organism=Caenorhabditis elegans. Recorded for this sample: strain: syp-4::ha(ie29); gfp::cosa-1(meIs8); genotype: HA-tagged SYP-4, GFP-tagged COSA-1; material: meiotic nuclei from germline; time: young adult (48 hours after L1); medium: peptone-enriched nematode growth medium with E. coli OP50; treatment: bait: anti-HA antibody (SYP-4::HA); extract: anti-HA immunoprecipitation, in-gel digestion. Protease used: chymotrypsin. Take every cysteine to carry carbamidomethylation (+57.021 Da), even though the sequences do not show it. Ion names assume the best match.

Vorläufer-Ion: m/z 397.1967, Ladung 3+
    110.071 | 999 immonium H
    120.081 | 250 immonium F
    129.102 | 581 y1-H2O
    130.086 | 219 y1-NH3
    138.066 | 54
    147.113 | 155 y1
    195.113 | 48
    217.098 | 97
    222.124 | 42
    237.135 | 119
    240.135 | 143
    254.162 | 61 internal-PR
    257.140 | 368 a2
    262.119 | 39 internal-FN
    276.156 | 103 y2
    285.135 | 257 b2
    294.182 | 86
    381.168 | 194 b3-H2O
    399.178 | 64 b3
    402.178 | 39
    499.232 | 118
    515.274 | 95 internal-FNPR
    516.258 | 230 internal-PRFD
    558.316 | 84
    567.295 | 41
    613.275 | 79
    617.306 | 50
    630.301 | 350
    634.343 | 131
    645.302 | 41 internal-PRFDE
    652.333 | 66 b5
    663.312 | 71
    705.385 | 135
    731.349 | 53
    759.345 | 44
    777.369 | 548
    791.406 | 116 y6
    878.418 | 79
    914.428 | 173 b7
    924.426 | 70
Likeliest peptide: HFNPRFDEK (0.99)
Modified residues: none | Elemental formula: C54H76N16O15 | Calculated monoisotopic mass: 1188.5676 Da | Error: +0.6 ppm | Bonds covered: 5 of 8 | Observed mass: 1188.568 Da | Termini: one end was not made by the enzyme | Order not shown by the fragments: H1-F2, P4-R5, F6-D7